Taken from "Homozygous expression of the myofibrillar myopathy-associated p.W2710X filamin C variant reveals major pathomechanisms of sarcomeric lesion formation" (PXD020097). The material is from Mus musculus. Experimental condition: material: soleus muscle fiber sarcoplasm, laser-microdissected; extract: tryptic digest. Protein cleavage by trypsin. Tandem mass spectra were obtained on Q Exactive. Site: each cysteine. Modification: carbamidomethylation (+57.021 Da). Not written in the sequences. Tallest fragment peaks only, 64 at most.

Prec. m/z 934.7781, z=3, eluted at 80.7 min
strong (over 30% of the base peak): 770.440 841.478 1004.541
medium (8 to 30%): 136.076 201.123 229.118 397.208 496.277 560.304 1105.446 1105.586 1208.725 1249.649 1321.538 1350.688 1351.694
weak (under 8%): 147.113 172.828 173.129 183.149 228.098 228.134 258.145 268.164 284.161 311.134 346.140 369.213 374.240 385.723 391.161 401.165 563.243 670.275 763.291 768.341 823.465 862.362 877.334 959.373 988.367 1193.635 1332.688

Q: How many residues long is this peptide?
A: Its length is 26 residues.

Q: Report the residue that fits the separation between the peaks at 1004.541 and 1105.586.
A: Between the peaks lies a gap of 101.045, matching threonine (T), for which the residue mass is 101.048.

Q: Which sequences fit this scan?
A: VEGDTCSLNEFSITGSTYAPIGEVQK (99%)

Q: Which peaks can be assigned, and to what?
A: 147.11 -> y1; 374.24 -> y3; 560.30 -> y5; 770.44 -> y7; 385.72 -> y7(2+); 841.48 -> y8; 1004.54 -> y9; 1105.59 -> y10; 1249.65 -> y12; 1350.69 -> y13; 229.12 -> b2; 401.17 -> b4; 862.36 -> b8; 1105.45 -> b10; 823.47 -> y8-18; 1332.69 -> y13-18; 959.37 -> b9-17; 1321.54 -> b12-18; 201.12 -> a2; 258.15 -> a3; 228.13 -> internal-LN; 268.16 -> internal-PIG; 391.16 -> internal-NEF; 397.21 -> internal-PIGE; 496.28 -> internal-PIGEV; 136.08 -> imm. Y

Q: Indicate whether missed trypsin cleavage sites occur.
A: None present.

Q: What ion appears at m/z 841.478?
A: The ion observed at m/z 841.478 is y8. It represents the last 8 residues (APIGEVQK), charge 1+.